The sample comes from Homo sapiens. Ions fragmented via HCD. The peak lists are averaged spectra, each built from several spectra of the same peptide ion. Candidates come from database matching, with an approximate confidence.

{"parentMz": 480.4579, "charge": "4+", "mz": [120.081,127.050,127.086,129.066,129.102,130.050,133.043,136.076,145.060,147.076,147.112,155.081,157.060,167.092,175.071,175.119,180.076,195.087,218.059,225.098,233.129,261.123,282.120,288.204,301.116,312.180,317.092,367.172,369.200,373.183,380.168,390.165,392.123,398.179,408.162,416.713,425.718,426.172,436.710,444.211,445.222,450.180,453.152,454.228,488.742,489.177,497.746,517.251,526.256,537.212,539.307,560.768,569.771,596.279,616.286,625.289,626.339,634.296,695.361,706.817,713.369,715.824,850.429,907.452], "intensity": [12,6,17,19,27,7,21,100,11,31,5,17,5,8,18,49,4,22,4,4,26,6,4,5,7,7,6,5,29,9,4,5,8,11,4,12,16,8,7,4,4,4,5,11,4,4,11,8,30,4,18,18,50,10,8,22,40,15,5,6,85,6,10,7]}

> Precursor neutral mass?
1917.802 Da [(m/z − 1.00728) × 4].

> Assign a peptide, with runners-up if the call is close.
SSC(cam)GPYESGSGHSSGLGHR (almost certain)

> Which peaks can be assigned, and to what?
y1 175.119, y2 312.180, y3 369.200, y5 539.307, y6 626.339, y7 713.369, y8 850.429, y8++ 425.718, y9 907.452, y9++ 454.228, y10++ 497.746, y11++ 526.256, y12++ 569.771, y13++ 634.296, y14++ 715.824, b2 175.071, b4 392.123, b5 489.177, y7-H2O 695.361, y8-H2O++ 416.713, y9-H2O++ 445.222, y10-H2O++ 488.742, y11-H2O++ 517.251, y12-H2O++ 560.768, y13-H2O++ 625.289, y14-H2O++ 706.817, b2-H2O 157.060, b3-H2O 317.092, a2 147.076, internal-SG-H2O 127.050, internal-GP-CO 127.086, internal-SG 145.060, internal-GP 155.081, internal-GH-CO 167.092, internal-GH 195.087, internal-C(cam)G 218.059, internal-HS 225.098, internal-PY-CO 233.129, internal-PY 261.123, internal-SGH 282.120, internal-PYE 390.165, imm(C(cam)) 133.043, imm(Y) 136.076

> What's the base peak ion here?
m/z 136.076 is imm(Y): the immonium ion of tyrosine.

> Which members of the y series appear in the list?
y1, y2, y3, y5, y6, y7, y8, y9, y10, y11, y12, y13 and y14.

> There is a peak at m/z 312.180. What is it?
m/z 312.180 represents y2, namely the last 2 residues (HR), charge 1+.

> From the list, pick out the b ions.
b2, b4 and b5.